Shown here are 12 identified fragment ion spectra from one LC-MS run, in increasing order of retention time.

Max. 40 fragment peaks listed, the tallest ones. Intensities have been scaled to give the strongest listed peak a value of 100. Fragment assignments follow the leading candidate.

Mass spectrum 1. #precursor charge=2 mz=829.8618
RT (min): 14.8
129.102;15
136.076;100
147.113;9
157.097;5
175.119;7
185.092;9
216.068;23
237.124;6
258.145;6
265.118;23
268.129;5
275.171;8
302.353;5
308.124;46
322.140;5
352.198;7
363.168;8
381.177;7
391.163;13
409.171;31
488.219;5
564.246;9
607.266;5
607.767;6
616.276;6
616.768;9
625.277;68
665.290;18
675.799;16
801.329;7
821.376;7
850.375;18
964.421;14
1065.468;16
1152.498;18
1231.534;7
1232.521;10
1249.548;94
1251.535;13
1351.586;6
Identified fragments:
  136.076 immonium Y
  1249.548 y11
  625.277 y11^2+
  308.124 b3
  409.171 b4
  265.118 int. YT
  1152.498 y10
  850.375 y7
  665.290 y5
  675.799 y12^2+
  1065.468 y9
  129.102 y1-H2O
  964.421 y8
  391.163 b4-H2O
  1232.521 y11-NH3
  616.768 y11-NH3^2+
  564.246 y4
  147.113 y1
  185.092 int. PS
  275.171 y2
  381.177 a4
  1231.534 y11-H2O
  258.145 y2-NH3
  237.124 int. YT-CO
  616.276 y11-H2O^2+
  488.219 b5-H2O
  157.097 int. PS-CO
  322.140 int. GYT
Candidate: SGYTPSTNGQTC[Carbamidomethyl]EQK with an M+1 precursor - high
Formula: C66H104N20O28S | Calculated monoisotopic mass: 1656.7050 Da | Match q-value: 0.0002

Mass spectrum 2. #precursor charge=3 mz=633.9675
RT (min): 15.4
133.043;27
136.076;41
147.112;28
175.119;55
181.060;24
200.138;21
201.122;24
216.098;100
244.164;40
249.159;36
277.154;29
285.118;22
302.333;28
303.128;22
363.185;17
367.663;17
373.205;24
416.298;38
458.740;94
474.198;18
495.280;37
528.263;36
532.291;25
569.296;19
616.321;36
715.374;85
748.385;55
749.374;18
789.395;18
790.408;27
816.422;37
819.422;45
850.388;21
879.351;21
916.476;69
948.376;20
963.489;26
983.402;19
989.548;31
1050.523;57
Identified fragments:
  216.098 int. ASG
  458.740 y9^2+
  916.476 y9
  748.385 y7
  819.422 y8
  147.112 y1
  303.128 int. ASGS
  879.351 b10-NH3
  363.185 y3
  367.663 b8-H2O^2+
Candidate: QTGEHGAASGSPAGNTLSEK with an M+1 precursor - fairly high
Formula: C76H123N25O32 | Calculated monoisotopic mass: 1897.8766 Da | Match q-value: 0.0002

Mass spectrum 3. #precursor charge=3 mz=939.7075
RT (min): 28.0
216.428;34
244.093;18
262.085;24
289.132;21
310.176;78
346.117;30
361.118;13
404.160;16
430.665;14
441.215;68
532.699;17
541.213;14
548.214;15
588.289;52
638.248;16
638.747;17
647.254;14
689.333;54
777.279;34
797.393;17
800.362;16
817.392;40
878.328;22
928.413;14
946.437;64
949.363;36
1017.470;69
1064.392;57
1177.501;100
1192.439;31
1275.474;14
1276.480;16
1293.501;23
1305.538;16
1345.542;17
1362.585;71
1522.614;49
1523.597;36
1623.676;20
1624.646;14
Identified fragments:
  1177.501 y9
  310.176 y2
  1362.585 y11
  1017.470 y8
  441.215 y3
  946.437 y7
  1064.392 b11
  689.333 y5
  588.289 y4
  1522.614 y12
  817.392 y6
  949.363 b10
  777.279 b8
  1192.439 b12
  346.117 int. C[Carbamidomethyl]GQ
  262.085 int. TC[Carbamidomethyl]
  1293.501 b13
  878.328 b9
  289.132 b2
  1623.676 y13
  244.093 int. DQ
  532.699 b11^2+
  638.747 b13-NH3^2+
  1345.542 y11-NH3
  800.362 y6-NH3
  1276.480 b13-NH3
  404.160 b3
  638.248 b13-H2O^2+
  548.214 b5
  1275.474 b13-H2O
  928.413 y7-H2O
  430.665 b9-H2O^2+
  647.254 b13^2+
  361.118 int. C[Carbamidomethyl]AE
Candidate: C[Carbamidomethyl]KDGSGGDTADQTC[Carbamidomethyl]GQC[Carbamidomethyl]AEQTFMYK with an M+2 precursor - high
Formula: C111H171N33O45S4 | Calculated monoisotopic mass: 2814.0990 Da | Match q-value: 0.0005

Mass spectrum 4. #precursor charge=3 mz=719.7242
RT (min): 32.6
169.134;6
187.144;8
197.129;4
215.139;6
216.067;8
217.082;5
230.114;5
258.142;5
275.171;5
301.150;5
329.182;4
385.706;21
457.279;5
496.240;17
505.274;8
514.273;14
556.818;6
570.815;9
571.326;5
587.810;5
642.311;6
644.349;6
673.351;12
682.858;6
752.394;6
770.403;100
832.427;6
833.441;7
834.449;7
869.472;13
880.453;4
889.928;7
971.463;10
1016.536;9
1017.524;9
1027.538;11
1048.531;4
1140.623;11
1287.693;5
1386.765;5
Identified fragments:
  770.403 y7
  385.706 y7^2+
  496.240 int. PPSVD
  514.273 b10^2+
  869.472 b8
  673.351 y6
  1140.623 b11
  1027.538 b10
  1016.536 y9
  570.815 b11^2+
  834.449 b16^2+
  644.349 b12^2+
  169.134 int. PV-CO
  752.394 y14^2+
  258.142 y2-NH3
  1287.693 b12
  1386.765 b13
  457.279 b4
  217.082 int. TD
  275.171 y2
  329.182 b3
  197.129 int. PV
Candidate: KAEKPVTDSAIFVPPSVDQK with an M+1 precursor - high
Formula: C97H158N24O31 | Calculated monoisotopic mass: 2155.1525 Da | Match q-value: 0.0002

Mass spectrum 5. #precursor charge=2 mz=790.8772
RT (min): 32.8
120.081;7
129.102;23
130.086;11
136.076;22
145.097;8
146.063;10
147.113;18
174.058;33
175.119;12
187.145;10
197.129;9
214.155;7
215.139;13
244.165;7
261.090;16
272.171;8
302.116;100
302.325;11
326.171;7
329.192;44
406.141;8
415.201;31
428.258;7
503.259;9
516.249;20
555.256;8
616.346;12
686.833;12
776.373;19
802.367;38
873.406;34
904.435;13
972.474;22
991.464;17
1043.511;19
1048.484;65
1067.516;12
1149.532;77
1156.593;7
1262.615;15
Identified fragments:
  802.367 y7
  873.406 y8
  972.474 y9
  136.076 immonium Y
  1043.511 y10
  261.090 b2
  175.119 y1
  503.259 y4
  406.141 b3-H2O
  1156.593 y11
Candidate: EMYLAVAPSDQEAR with an M+1 precursor - fairly high
Formula: C67H106N18O24S | Calculated monoisotopic mass: 1578.7348 Da

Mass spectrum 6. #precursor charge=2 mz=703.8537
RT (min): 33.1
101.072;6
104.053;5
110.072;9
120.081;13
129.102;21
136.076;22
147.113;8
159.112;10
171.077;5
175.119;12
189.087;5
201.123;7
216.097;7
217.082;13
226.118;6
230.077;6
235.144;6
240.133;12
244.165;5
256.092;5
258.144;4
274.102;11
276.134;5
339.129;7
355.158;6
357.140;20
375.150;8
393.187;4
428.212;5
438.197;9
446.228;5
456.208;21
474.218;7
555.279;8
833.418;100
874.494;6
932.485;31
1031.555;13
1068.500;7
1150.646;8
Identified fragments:
  833.418 y7
  932.485 y8
  456.208 b5-H2O
  357.140 b4-H2O
  1031.555 y9
  217.082 b2
  175.119 y1
  240.133 int. GTV-H2O
  274.102 b3
  375.150 b4
  555.279 b6-H2O
  201.123 int. TV
  474.218 b5
  104.053 immonium M
  256.092 b3-H2O
  189.087 a2
  393.187 y3
  258.144 int. GTV
Candidate: TDGTVVPLTESMR with an M+1 precursor - high
Formula: C58H100N16O22S | Calculated monoisotopic mass: 1404.6919 Da | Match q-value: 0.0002

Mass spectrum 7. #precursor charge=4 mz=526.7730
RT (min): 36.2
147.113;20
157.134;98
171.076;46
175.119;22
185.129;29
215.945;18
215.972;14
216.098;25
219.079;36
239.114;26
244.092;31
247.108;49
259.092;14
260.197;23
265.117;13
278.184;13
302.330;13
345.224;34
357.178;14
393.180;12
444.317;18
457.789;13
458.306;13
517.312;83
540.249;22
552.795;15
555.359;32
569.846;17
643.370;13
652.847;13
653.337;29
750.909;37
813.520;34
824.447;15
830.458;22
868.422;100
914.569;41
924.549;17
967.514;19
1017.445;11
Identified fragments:
  750.909 y14^2+
  219.079 a2
  345.224 y3
  555.359 y5
  830.458 y8
  175.119 y1
  967.514 y9
  552.795 y10^2+
  357.178 int. NEL
  652.847 y12^2+
  278.184 y5^2+
  458.306 y4
Candidate: DMNELPVTVHHGSMPIVAR with an M+1 precursor - fairly high
Formula: C90H147N27O27S2 | Calculated monoisotopic mass: 2102.0401 Da | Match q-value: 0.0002

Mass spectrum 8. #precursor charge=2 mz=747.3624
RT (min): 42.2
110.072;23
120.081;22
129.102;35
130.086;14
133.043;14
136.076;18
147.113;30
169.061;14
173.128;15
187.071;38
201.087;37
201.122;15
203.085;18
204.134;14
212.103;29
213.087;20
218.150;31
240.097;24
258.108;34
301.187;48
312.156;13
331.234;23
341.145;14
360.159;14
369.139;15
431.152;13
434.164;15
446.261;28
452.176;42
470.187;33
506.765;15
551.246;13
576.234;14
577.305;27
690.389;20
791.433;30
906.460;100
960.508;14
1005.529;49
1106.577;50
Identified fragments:
  906.460 y8
  1106.577 y10
  1005.529 y9
  187.071 b2
  201.087 int. AE
  129.102 y1-H2O
  258.108 b3
  470.187 b5-H2O
  218.150 y2
  791.433 y7
  147.113 y1
  446.261 y4
  577.305 y5
  240.097 b3-H2O
  331.234 y3
  690.389 y6
  369.139 b4-H2O
  201.122 y2-NH3
  130.086 y1-NH3
  169.061 b2-H2O
  360.159 int. LMD
Candidate: EGAETVDTLMDIAK with an M+1 precursor - high
Formula: C62H105N15O25S | Calculated monoisotopic mass: 1491.7127 Da | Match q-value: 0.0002

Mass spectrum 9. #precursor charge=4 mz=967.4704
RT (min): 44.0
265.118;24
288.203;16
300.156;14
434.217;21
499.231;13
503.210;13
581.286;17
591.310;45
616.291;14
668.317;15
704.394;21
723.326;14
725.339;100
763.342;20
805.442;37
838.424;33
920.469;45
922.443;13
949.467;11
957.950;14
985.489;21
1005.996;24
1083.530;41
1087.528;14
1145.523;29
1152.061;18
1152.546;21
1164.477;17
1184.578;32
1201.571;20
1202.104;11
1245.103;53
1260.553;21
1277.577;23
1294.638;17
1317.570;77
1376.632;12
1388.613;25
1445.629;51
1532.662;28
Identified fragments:
  1245.103 y21^2+
  920.469 y8
  591.310 y5
  1083.530 y9
  805.442 y7
  1184.578 y10
  1005.996 y17^2+
  265.118 b2
  704.394 y6
  763.342 b6
  1152.061 y19^2+
  1164.477 b10
  1294.638 y22^2+
  288.203 y2
  1087.528 y18^2+
  723.326 b13-H2O^2+
  300.156 int. TPT
  499.231 int. PTHY
  1376.632 b12
Candidate: YTPTHYPSGC[Carbamidomethyl]LVSVEYPHHVDQLTYDTLSSEIR with an M+2 precursor - fairly high
Formula: C172H254N44O56S | Calculated monoisotopic mass: 3863.8101 Da | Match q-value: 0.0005

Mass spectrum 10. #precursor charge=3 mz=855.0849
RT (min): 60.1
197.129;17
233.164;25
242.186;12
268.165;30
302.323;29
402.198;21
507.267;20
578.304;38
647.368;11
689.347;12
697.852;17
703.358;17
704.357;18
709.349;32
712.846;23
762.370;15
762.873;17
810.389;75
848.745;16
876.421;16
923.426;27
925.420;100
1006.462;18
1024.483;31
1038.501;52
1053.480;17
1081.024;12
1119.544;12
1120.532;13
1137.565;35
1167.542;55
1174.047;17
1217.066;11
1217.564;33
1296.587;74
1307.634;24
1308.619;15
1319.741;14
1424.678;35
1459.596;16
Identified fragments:
  925.420 y8
  810.389 y7
  1296.587 y11
  1167.542 y10
  1038.501 y9
  578.304 y5
  1137.565 b10
  1424.678 y12
  1217.564 y21^2+ iso1
  709.349 y6
  1024.483 b9
  923.426 b8
  712.846 y12^2+
  402.198 b4
  507.267 y4
  1006.462 b9-H2O
  762.873 b13^2+ iso1
  697.852 b12^2+
  876.421 b15^2+
  848.745 p-NH3^3+
  762.370 b13^2+
  1120.532 b20^2+
  1119.544 b10-H2O
  689.347 b12-NH3^2+
  242.186 int. IK
  1217.066 y21^2+
Candidate: KSADNMYLTIKEEIDTMAANFR with an M+2 precursor - high
Formula: C110H177N29O37S2 | Calculated monoisotopic mass: 2560.2302 Da | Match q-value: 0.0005

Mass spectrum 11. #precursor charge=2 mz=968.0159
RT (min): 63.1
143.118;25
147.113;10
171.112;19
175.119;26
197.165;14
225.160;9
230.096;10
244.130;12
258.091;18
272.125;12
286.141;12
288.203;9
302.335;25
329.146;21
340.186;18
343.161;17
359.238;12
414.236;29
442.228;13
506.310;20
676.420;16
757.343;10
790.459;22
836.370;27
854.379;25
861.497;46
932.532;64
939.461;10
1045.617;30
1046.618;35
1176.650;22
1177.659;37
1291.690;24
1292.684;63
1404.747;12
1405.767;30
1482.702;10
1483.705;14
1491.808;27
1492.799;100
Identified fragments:
  1492.799 y14 iso1
  932.532 y9
  1292.684 y12 iso1
  861.497 y8
  1177.659 y11 iso1
  1046.618 y10 iso1
  1045.617 y10
  414.236 a5
  1491.808 y14
  175.119 y1
  143.118 a2
  1291.690 y12
  790.459 y7
  1176.650 y11
  506.310 y4
  171.112 b2
  343.161 b4
  676.420 y6
  442.228 b5
  359.238 y3
  272.125 int. DGV
  286.141 b3
  1404.747 y13
  244.130 int. GVS
  288.203 y2
Candidate: GIDGVSLDMLAANGIFALR with an M+2 precursor - high
Formula: C85H141N23O26S | Calculated monoisotopic mass: 1932.0139 Da | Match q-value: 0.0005

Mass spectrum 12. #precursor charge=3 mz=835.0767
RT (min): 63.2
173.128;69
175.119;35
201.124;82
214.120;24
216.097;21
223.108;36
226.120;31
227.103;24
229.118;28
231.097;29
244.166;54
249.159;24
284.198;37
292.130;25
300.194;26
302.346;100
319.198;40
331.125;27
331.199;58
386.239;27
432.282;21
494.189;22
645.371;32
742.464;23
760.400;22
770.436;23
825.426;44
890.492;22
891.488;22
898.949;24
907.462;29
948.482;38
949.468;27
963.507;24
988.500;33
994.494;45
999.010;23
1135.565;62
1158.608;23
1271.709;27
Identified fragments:
  244.166 y2
  994.494 y9
  948.482 y17^2+
  223.108 a2
  645.371 y6
  907.462 y8
  331.125 int. SQD
  898.949 y16^2+
  494.189 b4
  760.400 y7
Candidate: YSQDLVDLINSM[Oxidation]LSFDSSARPK with an M+1 precursor - fairly high
Formula: C108H172N28O38S | Calculated monoisotopic mass: 2501.2108 Da | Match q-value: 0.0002

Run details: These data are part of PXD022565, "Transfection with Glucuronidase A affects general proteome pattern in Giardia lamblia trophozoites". organism=Giardia duodenalis assemblage B. The sample: strain: WBC6; material: trophozoites; genotype: wild type (untransfected); medium: modified TYI-S-33. Enzyme: trypsin. The fragmentation method was HCD, and the measurements were made on Q Exactive HF.